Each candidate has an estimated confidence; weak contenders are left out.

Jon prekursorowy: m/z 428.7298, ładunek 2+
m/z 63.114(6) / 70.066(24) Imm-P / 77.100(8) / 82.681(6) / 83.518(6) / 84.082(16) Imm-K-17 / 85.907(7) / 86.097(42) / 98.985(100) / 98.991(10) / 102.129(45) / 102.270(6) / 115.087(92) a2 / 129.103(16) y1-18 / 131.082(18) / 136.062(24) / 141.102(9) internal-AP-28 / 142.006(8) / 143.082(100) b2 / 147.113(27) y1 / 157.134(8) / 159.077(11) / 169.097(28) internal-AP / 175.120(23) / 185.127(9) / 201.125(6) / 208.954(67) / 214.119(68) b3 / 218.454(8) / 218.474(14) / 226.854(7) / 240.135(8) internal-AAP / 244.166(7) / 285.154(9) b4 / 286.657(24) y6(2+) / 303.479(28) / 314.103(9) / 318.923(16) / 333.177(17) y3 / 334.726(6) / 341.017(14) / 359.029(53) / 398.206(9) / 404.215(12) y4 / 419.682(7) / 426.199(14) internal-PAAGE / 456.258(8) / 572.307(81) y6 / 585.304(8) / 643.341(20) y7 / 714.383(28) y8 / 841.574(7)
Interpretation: AAAAPAAGEK [very high]
Modified residues: none | Elemental formula: C36H61N11O13 | Matched intensity: 49% | Bond coverage: 6 of 9 | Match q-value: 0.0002 | Observed mass: 855.445 Da

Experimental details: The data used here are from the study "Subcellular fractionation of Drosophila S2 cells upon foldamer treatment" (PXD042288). The origin of the sample is Drosophila melanogaster. Cells were separated with a subcellular protein fractionation kit with an adapted MNase step, then digested by iST with SP3. Peptides were run on nanoLC C18 with a 50-min gradient and DDA on a Q Exactive HF or Orbitrap Exploris 480. Sample details: material: cultured cells; medium: Schneider's Drosophila medium; time: 48 h. The proteins were cleaved with trypsin. Spectra from Q Exactive HF, fragmentation method HCD.